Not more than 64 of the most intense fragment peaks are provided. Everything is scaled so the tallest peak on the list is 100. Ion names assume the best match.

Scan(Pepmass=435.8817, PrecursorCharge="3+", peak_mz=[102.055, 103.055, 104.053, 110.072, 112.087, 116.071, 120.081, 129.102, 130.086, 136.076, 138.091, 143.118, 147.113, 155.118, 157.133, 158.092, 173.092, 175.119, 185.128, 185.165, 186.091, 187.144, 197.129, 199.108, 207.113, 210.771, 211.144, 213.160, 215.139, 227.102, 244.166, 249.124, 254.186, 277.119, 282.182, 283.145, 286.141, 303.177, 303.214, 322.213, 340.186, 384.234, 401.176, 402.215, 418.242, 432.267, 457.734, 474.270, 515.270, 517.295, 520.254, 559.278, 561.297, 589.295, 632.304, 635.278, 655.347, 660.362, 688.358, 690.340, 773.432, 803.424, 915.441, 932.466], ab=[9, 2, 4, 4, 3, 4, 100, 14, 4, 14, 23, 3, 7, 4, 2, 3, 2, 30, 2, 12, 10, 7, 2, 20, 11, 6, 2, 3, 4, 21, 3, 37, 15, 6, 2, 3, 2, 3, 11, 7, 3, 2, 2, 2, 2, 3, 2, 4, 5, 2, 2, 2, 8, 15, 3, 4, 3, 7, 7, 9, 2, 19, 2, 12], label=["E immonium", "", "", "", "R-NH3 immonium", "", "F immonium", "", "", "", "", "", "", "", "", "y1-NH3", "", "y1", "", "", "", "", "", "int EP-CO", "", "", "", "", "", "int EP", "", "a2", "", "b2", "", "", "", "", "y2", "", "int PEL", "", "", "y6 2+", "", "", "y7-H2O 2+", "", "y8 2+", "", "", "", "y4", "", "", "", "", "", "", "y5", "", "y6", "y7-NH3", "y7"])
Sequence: FEPELEEEKR (prob. 0.99)
Modified residues: none; Formula: C57H88N14O21; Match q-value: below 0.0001; Protein match: Glycerol kinase (glpK, P18157); Residues: 469-478; Residues the ladder does not order: F1-E2

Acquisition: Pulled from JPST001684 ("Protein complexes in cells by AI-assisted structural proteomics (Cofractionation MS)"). Organism of origin: Bacillus subtilis subsp. subtilis str. 168. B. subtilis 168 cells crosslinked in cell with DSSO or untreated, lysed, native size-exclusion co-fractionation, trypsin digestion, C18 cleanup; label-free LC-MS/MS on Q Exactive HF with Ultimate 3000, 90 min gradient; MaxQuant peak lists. Experimental condition: strain: 168. Proteins were subjected to digestion with trypsin.